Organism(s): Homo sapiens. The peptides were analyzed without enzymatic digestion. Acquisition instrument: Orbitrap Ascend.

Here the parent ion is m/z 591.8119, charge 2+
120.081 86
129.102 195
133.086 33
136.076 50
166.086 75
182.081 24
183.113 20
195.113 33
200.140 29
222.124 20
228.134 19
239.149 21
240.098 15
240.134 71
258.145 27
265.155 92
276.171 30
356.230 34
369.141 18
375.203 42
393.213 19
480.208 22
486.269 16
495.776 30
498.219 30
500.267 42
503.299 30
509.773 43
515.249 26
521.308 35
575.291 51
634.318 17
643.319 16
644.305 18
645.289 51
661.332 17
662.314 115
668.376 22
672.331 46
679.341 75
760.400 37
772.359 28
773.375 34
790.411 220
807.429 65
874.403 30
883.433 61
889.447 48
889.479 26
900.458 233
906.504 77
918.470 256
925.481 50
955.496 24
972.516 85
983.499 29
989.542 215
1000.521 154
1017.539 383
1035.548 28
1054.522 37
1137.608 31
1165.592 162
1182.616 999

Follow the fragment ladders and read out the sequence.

The precursor at m/z 591.8119 with charge 2+ has a neutral mass of 1181.609 Da.

y series, read from the C-terminus, starting from water plus a proton (19.018):
y1 166.086: +147.068 = F
y2 265.155: +99.069 = V
y3 393.213: +128.058 = Q
y4 521.308: +128.095 = K
y5 668.376: +147.068 = F
y7 925.481: +257.105 = a gap that may be A + W, or E + Q (this step gives no order)
y8 1054.522: +129.041 = E
From the last y ion up to MH+: 128.09 = K

With a proton (1.007) as the starting point, the b ladder from the N-terminus reads:
b2 258.145: +257.138 = a gap that may be E + K, or R + T (this step gives no order)
b4 515.249: +257.104 = a gap that may be A + W, or E + Q (this step gives no order)
b5 662.314: +147.065 = F
b6 790.411: +128.097 = K
b7 918.470: +128.059 = Q
b8 1017.539: +99.069 = V
Last b -> MH+ - H2O (whole peptide): 147.07 = F

These steps get as far as KE[257.104]FKQVF, leaving the gaps open.

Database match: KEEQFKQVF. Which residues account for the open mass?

257.104 = EQ (calculated 257.101)
Total: 1181.608 Da calculated, 1181.609 Da from the precursor.

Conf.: very high
Fragment assignments: p (1182.616) | b8 (1017.539) | b7 (918.470) | b7-H2O (900.458) | b6 (790.411) | a8 (989.542) | b5 (662.314) | y2 (265.155) | immonium F (120.081) | y1 (166.086) | b2-H2O (240.134) | b5-NH3 (645.289) | y7 (925.481) | b8-H2O²⁺ (500.267) | y3-H2O (375.203) | y8 (1054.522) | y4 (521.308) | int KQV (356.230) | int FK (276.171) | y4-H2O (503.299) | b4-NH3 (498.219) | int QV-CO (200.140) | b2 (258.145) | b4 (515.249) | y5 (668.376) | y3 (393.213) | int QV (228.134) | b5-H2O (644.305) | a5 (634.318)